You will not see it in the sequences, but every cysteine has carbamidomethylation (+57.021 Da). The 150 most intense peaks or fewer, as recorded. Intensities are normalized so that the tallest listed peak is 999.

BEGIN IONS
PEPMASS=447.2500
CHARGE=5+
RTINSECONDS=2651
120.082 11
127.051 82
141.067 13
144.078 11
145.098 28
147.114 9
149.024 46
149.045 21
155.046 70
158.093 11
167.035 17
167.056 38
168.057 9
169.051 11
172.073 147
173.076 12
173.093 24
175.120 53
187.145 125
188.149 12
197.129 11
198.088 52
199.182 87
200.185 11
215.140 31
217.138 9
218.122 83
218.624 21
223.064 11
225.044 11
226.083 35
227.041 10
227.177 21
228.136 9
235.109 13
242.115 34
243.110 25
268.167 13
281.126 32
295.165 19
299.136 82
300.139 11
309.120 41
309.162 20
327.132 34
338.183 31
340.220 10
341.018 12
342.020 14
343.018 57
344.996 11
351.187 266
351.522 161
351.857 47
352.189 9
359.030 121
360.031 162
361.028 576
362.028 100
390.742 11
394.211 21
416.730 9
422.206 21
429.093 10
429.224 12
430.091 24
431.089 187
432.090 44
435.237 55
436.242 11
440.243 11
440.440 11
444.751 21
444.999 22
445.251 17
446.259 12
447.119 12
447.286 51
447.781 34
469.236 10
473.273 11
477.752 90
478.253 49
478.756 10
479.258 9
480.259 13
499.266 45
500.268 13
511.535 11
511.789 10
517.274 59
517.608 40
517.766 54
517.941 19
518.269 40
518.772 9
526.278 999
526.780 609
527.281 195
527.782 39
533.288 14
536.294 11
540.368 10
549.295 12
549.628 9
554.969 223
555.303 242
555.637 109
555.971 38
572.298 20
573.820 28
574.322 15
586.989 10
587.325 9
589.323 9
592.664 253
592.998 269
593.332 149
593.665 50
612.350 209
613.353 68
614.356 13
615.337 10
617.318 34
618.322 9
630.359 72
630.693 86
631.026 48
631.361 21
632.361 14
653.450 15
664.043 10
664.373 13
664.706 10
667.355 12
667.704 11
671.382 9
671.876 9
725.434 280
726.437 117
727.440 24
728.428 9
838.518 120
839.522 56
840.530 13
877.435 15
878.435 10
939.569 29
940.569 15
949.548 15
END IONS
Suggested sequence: GNATLLLNLRDPPREHPYR
Posterior probability: 99%
Molecular formula: C98H158N32O28
Calculated mass: 2231.1923 Da
Intensity explained: 61%
Fragment matches: [(175.120, "y1"), (338.183, "y2"), (435.237, "y3"), (218.122, "y3++"), (572.298, "y4"), (429.224, "y6++"), (477.752, "y7++"), (526.278, "y8++"), (351.187, "y8+++"), (517.274, "y12+++"), (554.969, "y13+++"), (592.664, "y14+++"), (630.359, "y15+++"), (664.043, "y16+++"), (172.073, "b2"), (243.110, "b3"), (158.093, "y1-NH3"), (469.236, "y7-NH3++"), (517.766, "y8-NH3++"), (155.046, "b2-NH3"), (226.083, "b3-NH3"), (327.132, "b4-NH3"), (144.078, "a2"), (145.098, "internal AT-CO"), (173.093, "internal AT"), (187.145, "internal TL-CO"), (197.129, "internal TL-H2O"), (199.182, "internal LL-CO"), (215.140, "internal TL"), (227.177, "internal LL"), (228.136, "internal LN"), (480.259, "internal PPRE"), (499.266, "internal NLRD"), (617.318, "internal PPREH"), (173.076, "b2 M+1"), (188.149, "internal TL-CO M+1"), (200.185, "internal LL-CO M+1"), (218.624, "y3++ M+1"), (351.522, "y8+++ M+1"), (351.857, "y8+++ M+2"), (352.189, "y8+++ M+3"), (436.242, "y3 M+1"), (478.253, "y7++ M+1"), (478.756, "y7++ M+2"), (479.258, "y7++ M+3"), (500.268, "internal NLRD M+1"), (517.608, "y12+++ M+1"), (517.941, "y12+++ M+2"), (518.269, "y8-NH3++ M+1"), (518.772, "y8-NH3++ M+2"), (526.780, "y8++ M+1"), (527.281, "y8++ M+2"), (527.782, "y8++ M+3"), (555.303, "y13+++ M+1"), (555.637, "y13+++ M+2"), (555.971, "y13+++ M+3"), (592.998, "y14+++ M+1"), (593.332, "y14+++ M+2"), (593.665, "y14+++ M+3"), (618.322, "internal PPREH M+1"), (630.693, "y15+++ M+1"), (631.026, "y15+++ M+2"), (631.361, "y15+++ M+3"), (664.373, "y16+++ M+1"), (664.706, "y16+++ M+2")]

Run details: The sample material stems from Homo sapiens. Enzyme: trypsin. Fragmentation was done with HCD.